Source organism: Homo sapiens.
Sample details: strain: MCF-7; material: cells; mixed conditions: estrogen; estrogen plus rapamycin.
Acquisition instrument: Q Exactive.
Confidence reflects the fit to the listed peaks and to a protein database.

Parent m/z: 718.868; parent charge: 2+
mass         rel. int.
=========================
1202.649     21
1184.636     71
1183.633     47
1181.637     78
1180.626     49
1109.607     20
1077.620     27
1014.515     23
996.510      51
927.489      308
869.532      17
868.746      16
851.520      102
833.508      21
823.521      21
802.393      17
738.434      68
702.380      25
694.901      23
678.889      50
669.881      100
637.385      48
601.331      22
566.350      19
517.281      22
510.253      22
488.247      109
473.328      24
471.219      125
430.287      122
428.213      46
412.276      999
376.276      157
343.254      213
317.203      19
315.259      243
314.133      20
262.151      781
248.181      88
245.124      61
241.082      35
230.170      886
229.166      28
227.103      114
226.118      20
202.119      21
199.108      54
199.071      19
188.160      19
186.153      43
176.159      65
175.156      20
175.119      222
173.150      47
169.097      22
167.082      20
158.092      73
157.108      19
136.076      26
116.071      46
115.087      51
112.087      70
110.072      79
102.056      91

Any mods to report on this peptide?
Yes, it carries a TMT 6/10/11-plex tag on the N-terminus and phosphorylation on S2.

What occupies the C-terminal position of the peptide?
R, arginine.

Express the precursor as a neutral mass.
It is 1435.721 Da, since (m/z − 1.00728) × 2 gives that value.

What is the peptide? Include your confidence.
[+229.1629]-IS[+79.9663]PGATLPESR
Confidence: high, 99%

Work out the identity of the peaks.
b2-H3PO4 412.276 | cleaved tag 230.170 | y2 262.151 | y9 927.489 | a1 315.259 | y1 175.119 | b1 343.254 | y4-NH3 471.219 | internal PE 227.103 | y4 488.247 | b7-H3PO4 851.520 | p-H3PO4²⁺ 669.881 | imm(E) 102.056 | y1-NH3 158.092 | imm(R-NH3) 112.087 | b6-H3PO4 738.434 | y2-NH3 245.124 | internal PE-CO 199.108 | y10-H3PO4 996.510 | b5-H3PO4 637.385 | b9-H3PO4 1077.620 | y6 702.380 | y5 601.331 | b2 510.253 | internal PES 314.133 | internal PGA 226.118 | y1-H2O 157.108 | b4-H3PO4 566.350

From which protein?
RBBP8 N-terminal-like protein (RBBP8NL, Q8NC74), residues 195 to 205.

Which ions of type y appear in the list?
y1, y2, y4, y5, y6 and y9.

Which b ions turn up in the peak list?
b1 and b2.